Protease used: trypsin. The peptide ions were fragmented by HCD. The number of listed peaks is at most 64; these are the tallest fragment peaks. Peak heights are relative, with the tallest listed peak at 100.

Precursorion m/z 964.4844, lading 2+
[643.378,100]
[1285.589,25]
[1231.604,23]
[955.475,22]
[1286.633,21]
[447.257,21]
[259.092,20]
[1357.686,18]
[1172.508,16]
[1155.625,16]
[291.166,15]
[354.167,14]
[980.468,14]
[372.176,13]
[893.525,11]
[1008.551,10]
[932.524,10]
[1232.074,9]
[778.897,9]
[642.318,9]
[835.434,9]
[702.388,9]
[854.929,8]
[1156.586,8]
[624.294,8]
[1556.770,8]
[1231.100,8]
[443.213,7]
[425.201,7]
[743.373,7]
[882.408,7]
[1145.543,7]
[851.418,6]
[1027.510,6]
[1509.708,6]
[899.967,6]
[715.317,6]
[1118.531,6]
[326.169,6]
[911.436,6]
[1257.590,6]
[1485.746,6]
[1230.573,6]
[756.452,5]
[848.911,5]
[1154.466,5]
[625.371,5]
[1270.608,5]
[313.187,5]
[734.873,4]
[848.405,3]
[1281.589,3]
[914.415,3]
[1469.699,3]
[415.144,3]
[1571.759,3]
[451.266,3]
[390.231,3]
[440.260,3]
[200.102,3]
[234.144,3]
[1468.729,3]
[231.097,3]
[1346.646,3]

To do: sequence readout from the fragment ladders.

With a charge of 2+, the precursor at m/z 964.4844 amounts to 1926.954 Da as a neutral molecule.

The y series goes from the C-terminus, and its starting value is water plus a proton (19.018):
y2 234.144: +215.126 = a gap consistent with K + S
y3 291.166: +57.022 = G
y4 390.231: +99.065 = V
y5 447.257: +57.026 = G
y7 643.378: +196.121 = a gap consistent with P + V
y8 756.452: +113.074 = L/I
y9 893.525: +137.073 = H
y10 1008.551: +115.026 = D
y11 1155.625: +147.074 = F
y13 1357.686: +202.061 = a gap consistent with A + M, or D + S
y14 1485.746: +128.060 = Q
y15 1556.770: +71.024 = A
Last y -> MH+ (whole peptide): 371.19 = a gap (residues unknown)

The b series goes from the N-terminus, and its starting value is a proton (1.007):
b2 259.092: +258.085 = a gap consistent with E + E
b3 372.176: +113.084 = L/I
b4 443.213: +71.037 = A
b6 642.318: +199.105 = a gap consistent with A + Q
b? 1172.508: +530.190 = a gap (residues unknown)
b? 1285.589: +113.081 = L/I

b 642.318 plus y 1357.686 differs from the neutral mass plus two protons by 71.04 = A
b 642.318 plus y 1155.625 differs from the neutral mass plus two protons by 131.03 = M

Combined: [258.085]LAQAMFDHL[196.121]GVG[215.126]. These steps give only the mass of each gap. Each L may be isoleucine.

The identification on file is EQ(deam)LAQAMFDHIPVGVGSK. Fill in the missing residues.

Gap 258.085 -> EQ(deam) (258.085)
Gap 196.121 -> PV (196.121)
Gap 215.126 -> SK (215.127)
Total: 1926.951 Da calculated, 1926.954 Da from the precursor.

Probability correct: 0.99
Matched peaks: AQ internal = 200.102 | a2 = 231.097 | y2 = 234.144 | b2 = 259.092 | y3 = 291.166 | LAQ internal = 313.187 | b3-H2O = 354.167 | b3 = 372.176 | y4 = 390.231 | b4-H2O = 425.201 | b4 = 443.213 | y5 = 447.257 | b6-H2O = 624.294 | y7-H2O = 625.371 | b6 = 642.318 | y7 = 643.378 | y14-NH3(2+) = 734.873 | y14(2+) = 743.373 | y8 = 756.452 | y15(2+) = 778.897 | y16(2+) = 835.434 | b17-H2O(2+) = 882.408 | y9 = 893.525 | y17(2+) = 899.967 | precursor-H2O(2+) = 955.475 | y10 = 1008.551 | y11 = 1155.625 | b10 = 1172.508 | a11 = 1257.590 | b11 = 1285.589 | y12 = 1286.633 | y13 = 1357.686 | y14-NH3 = 1468.729 | y14 = 1485.746 | y15 = 1556.770